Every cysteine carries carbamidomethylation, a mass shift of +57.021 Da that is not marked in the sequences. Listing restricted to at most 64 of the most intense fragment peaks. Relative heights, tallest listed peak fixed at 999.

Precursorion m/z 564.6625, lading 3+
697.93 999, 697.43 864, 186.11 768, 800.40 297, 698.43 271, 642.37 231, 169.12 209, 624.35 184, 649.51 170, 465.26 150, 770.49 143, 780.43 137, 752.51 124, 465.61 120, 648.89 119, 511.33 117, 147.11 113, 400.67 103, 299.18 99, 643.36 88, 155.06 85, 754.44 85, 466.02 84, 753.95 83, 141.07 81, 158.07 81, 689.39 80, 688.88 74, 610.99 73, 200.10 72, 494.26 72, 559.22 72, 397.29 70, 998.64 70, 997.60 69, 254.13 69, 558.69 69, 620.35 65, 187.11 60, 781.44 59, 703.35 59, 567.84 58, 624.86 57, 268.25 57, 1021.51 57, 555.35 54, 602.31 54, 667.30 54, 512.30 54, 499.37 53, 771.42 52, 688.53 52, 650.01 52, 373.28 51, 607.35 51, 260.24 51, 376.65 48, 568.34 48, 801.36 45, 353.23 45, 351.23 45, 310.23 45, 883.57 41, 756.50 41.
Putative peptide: ANLPGIENLKPGDLIK [very high, 99%]
Mods: none
Elemental formula: C76H130N20O23
Theoretical neutral mass: 1690.9618 Da
Bond coverage: 11 of 15
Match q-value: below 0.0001
Order not fixed by the main ion series: A1-N2, I6-E7, P11-D13
Matched peaks: 147.11 y1, 158.07 a2, 169.12 b2-NH3, 186.11 b2, 260.24 y2, 299.18 b3, 373.28 y3, 465.26 y13^3, 499.37 y9^2, 620.35 y11^2, 624.35 y6-H2O, 642.37 y6, 643.36 y6+i, 648.89 y12^2, 697.43 y13^2, 752.51 y7-H2O, 754.44 y14^2, 770.49 y7, 771.42 y7+i, 883.57 y8, 997.60 y9

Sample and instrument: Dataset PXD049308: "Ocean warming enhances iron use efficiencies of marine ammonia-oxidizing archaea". Species: Nitrosopumilus maritimus SCM1. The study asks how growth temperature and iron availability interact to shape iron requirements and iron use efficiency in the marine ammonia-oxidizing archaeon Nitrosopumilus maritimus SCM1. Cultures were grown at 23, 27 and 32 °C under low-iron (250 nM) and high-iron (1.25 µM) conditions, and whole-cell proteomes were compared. Conditions of this sample: strain: SCM1; material: whole cells; medium: trace metal clean medium with 1 mM ammonia. Proteins were subjected to digestion with trypsin. The instrument was Orbitrap Fusion. Fragments were measured at unit resolution, so match them within 0.5 m/z.